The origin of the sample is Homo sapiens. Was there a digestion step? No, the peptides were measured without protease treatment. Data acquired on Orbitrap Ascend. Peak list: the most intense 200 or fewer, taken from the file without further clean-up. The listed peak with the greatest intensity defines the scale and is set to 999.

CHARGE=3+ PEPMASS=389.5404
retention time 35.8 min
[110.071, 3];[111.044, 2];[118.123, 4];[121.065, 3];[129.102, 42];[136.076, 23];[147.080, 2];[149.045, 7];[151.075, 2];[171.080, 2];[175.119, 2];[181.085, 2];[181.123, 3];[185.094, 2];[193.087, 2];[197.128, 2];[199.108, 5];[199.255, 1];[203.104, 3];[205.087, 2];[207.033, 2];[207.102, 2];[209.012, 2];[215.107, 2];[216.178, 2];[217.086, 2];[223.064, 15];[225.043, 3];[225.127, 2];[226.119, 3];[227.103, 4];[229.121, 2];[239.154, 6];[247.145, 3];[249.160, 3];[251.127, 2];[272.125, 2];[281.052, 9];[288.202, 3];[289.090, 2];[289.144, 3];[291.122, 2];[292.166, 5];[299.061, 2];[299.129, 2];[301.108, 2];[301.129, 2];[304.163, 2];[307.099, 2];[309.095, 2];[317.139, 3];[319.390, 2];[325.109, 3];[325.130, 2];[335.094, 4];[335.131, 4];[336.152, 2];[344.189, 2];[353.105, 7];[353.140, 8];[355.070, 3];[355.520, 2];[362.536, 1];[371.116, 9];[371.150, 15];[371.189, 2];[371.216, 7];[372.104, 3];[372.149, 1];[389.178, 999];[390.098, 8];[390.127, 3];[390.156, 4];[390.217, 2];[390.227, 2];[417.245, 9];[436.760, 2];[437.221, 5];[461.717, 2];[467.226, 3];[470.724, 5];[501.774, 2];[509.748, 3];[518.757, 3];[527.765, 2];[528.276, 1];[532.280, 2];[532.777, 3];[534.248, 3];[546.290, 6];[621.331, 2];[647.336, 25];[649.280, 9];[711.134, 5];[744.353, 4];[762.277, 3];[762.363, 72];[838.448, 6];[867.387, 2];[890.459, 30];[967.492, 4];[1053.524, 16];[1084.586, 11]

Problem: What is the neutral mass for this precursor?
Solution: Computed: 1165.599 Da. Method: (m/z − 1.00728) × 3.

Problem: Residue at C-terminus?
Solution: Leucine or isoleucine (L/I).

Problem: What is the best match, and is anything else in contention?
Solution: IYKDTEERL - confident

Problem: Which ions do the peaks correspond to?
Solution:
* 136.076 = Y immonium
* 249.160 = a2+
* 288.202 = y2+
* 417.245 = y3+
* 437.221 = y7-NH3++
* 509.748 = b8-NH3++
* 518.757 = y8-NH3++
* 528.276 = y4-H2O+
* 546.290 = y4+
* 621.331 = b5+
* 647.336 = y5+
* 744.353 = y6-H2O+
* 762.363 = y6+
* 890.459 = y7+
* 1053.524 = y8+

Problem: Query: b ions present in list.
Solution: b5.

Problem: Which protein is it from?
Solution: GTPase IMAP family member 7 (GIMAP7, Q8NHV1), residues 205 to 213.

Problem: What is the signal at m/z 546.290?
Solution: What appears at m/z 546.290 is y4+, namely the last 4 residues (EERL), charge 1+.

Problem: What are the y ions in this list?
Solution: y2, y3, y4, y5, y6, y7 and y8.